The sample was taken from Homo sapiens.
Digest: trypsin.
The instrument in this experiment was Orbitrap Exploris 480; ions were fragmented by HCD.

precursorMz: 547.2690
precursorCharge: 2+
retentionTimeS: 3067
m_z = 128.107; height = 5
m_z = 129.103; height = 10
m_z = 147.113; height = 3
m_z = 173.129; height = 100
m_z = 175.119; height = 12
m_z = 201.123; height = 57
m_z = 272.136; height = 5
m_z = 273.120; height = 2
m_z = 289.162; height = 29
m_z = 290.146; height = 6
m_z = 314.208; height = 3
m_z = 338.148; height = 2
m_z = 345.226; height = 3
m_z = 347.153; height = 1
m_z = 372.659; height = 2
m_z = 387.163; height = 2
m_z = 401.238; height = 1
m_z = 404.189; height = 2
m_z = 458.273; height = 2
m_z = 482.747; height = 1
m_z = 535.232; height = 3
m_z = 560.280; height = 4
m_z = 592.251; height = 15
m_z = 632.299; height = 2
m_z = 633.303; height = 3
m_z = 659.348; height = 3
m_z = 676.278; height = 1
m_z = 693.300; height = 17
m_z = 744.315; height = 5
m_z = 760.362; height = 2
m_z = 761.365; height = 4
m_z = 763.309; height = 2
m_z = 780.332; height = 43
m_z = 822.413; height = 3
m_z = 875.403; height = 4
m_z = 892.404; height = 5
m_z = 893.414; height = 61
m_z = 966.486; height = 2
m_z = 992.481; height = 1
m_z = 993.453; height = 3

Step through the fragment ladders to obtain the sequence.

Precursor at m/z 547.2690 and 2+, hence neutral mass 1092.523 Da.

The y ions, taken from the C-terminus, build up from water plus a proton (19.018):
y1 175.119: +156.101 = R
y2 289.162: +114.043 = N
y3 404.189: +115.027 = D
y4 535.232: +131.043 = M
y5 592.251: +57.019 = G
y6 693.300: +101.049 = T
y7 780.332: +87.032 = S
y8 893.414: +113.082 = L/I
y9 992.481: +99.067 = V
Last y -> MH+ (whole peptide): 101.05 = T

b ions: N-terminus first, starting mass one proton (1.007):
b2 201.123: +200.116 = a mass that would fit L/I + S, or T + V
b3 314.208: +113.085 = L/I
b4 401.238: +87.030 = S

Peptide matched to the spectrum: TVLSTGMDNR, computed mass 1092.523 Da. The steps do not tell L from I, so the letters chosen there are not shown by the ladders.

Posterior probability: 99%
Ions assigned: 173.129: a2; 175.119: y1; 201.123: b2; 272.136: y2-NH3; 289.162: y2; 314.208: b3; 338.148: y6-H2O++; 347.153: y6++; 387.163: y3-NH3; 401.238: b4; 404.189: y3; 535.232: y4; 592.251: y5; 676.278: y6-NH3; 693.300: y6; 763.309: y7-NH3; 780.332: y7; 875.403: y8-H2O; 893.414: y8; 992.481: y9